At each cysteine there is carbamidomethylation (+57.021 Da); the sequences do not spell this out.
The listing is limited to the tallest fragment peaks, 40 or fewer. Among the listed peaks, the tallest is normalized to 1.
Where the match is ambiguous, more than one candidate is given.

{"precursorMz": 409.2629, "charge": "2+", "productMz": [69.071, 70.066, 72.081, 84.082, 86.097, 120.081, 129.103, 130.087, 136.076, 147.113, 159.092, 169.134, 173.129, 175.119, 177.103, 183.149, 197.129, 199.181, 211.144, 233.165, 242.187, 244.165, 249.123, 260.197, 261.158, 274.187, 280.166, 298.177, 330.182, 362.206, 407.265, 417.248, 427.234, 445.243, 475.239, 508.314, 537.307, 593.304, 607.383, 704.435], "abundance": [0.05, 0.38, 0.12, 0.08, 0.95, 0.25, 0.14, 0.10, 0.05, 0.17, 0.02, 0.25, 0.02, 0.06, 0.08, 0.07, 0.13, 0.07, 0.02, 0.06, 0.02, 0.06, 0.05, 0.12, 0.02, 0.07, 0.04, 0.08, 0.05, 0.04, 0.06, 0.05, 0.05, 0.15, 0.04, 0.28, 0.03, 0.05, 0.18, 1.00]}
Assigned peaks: 70.066 is imm(P) | 72.081 is imm(V) | 84.082 is imm(K-NH3) | 86.097 is imm(L/I) | 120.081 is imm(F) | 129.103 is y1-H2O | 130.087 is y1-NH3 | 147.113 is y1 | 169.134 is internal PV-CO | 183.149 is a2 | 197.129 is internal PV | 211.144 is b2 | 233.165 is internal FL-CO | 242.187 is y2-H2O | 249.123 is internal TF | 260.197 is y2 | 261.158 is internal FL | 280.166 is internal PVT-H2O | 298.177 is internal PVT | 362.206 is internal TFL | 407.265 is y3 | 445.243 is internal PVTF | 508.314 is y4 | 607.383 is y5 | 704.435 is y6
Hits:
  IPVTFLK, confident, 99%
Monoisotopic mass: 816.5109 Da | Error: +0.4 ppm | Backbone bonds with an ion: 6 of 6 | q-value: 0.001 | Source protein: D-arabinitol 2-dehydrogenase (BJF96_g2772, A0A2J8CWY0) | Protein positions: 153-159 | Order not shown by the fragments: none

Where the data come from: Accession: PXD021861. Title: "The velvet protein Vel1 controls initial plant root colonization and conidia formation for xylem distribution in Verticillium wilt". Sample species: Verticillium dahliae JR2. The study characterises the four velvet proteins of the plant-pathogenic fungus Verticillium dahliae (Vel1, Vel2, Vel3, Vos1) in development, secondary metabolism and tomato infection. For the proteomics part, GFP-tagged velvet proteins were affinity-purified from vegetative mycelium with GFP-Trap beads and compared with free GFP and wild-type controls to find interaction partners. Recorded for this sample: strain: JR2; material: mycelium; medium: potato dextrose medium; time: 72 h growth; extract: GFP-Trap affinity pull-down. The peptides result from digestion with trypsin. The data come from Q Exactive HF. The software merged each recognised isotope cluster into one peak at charge 1.